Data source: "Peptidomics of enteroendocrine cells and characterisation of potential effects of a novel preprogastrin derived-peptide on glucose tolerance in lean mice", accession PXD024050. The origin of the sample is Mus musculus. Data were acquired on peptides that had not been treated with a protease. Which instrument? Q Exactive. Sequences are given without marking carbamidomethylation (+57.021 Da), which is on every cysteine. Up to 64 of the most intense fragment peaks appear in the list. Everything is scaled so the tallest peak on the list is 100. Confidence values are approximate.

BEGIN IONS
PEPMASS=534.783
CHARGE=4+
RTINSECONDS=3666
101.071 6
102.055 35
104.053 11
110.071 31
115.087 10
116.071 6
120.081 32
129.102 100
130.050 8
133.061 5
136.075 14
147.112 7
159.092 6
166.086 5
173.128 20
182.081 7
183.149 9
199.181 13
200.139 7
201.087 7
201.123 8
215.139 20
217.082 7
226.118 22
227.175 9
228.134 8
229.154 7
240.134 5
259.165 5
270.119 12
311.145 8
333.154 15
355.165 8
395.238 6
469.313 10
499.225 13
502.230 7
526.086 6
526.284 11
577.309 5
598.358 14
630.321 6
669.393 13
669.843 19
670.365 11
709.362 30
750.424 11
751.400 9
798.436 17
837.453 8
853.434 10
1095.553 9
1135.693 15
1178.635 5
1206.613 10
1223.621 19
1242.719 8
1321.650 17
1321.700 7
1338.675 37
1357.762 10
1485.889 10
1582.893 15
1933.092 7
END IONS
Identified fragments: y1 +N 133.061, y2 +H 270.119, y5 +GTA 499.225, y7 +PI 709.362, y8 +K 837.453, y12 1338.675, y12++ 669.843, b4 469.313, b5 +E 598.358, b6 +A 669.393, b7 +E 798.436, y10-H2O 1095.553, y11-H2O 1223.621, y12-NH3 1321.650, int(PQEF) 502.230, int(PIGTAH) 577.309, int(PQEFK) 630.321, immonium Q 101.071, immonium E 102.055, immonium H 110.071, immonium F 120.081
Interpretation: KINLEAEPQEFKPIGTAHN, probability 0.99
Chemical formula: C95H150N26O30; Bonds covered: 9 of 18; Protein match: PDZ and LIM domain protein 3 (Pdlim3, O70209); Protein positions: 102-120; Species: Mus musculus; Neutral mass: 2135.103 Da; Residues whose order the peaks leave open: K1-L4, P8-F11, P13-I14, G15-A17